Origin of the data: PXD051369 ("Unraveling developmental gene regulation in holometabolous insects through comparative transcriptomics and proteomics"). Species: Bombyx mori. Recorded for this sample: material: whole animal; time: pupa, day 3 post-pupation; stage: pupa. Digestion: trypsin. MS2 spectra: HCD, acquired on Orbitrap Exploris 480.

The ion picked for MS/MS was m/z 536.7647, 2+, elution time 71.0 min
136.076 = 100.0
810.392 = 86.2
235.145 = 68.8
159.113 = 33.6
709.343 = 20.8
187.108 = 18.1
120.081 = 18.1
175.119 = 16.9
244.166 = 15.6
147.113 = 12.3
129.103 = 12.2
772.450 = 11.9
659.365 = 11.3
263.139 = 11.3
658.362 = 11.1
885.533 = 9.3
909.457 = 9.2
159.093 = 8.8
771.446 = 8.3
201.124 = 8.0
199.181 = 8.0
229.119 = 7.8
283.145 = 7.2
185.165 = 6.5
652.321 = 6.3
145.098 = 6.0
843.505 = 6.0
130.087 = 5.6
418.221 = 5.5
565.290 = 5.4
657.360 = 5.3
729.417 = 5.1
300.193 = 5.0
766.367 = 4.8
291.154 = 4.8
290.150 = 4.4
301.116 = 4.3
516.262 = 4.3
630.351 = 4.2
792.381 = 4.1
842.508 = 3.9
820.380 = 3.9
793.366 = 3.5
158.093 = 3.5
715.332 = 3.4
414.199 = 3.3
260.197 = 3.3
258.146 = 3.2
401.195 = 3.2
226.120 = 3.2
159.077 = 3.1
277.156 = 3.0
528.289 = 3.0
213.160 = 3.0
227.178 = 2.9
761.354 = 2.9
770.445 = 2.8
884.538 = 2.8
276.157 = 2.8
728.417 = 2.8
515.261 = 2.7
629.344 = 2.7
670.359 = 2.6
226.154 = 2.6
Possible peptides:
- YVTGSFGWR, probability 99%
Modifications: none
Molecular formula: C51H69N13O13
Error: +1.0 ppm
Explained intensity: 58%
Protein's organism: Bombyx mori
Neutral mass: 1071.515 Da
Order not shown by the fragments: G7-W8
Identified fragments: {"175.119": "y1", "418.221": "y3", "565.290": "y4", "283.145": "y4++", "652.321": "y5", "709.343": "y6", "810.392": "y7", "909.457": "y8", "263.139": "b2", "158.093": "y1-NH3", "401.195": "y3-NH3", "792.381": "y7-H2O", "793.366": "y7-NH3", "235.145": "a2", "159.077": "int TG", "201.124": "int VT", "258.146": "int VTG", "120.081": "Imm-F", "136.076": "Imm-Y", "159.093": "Imm-W"}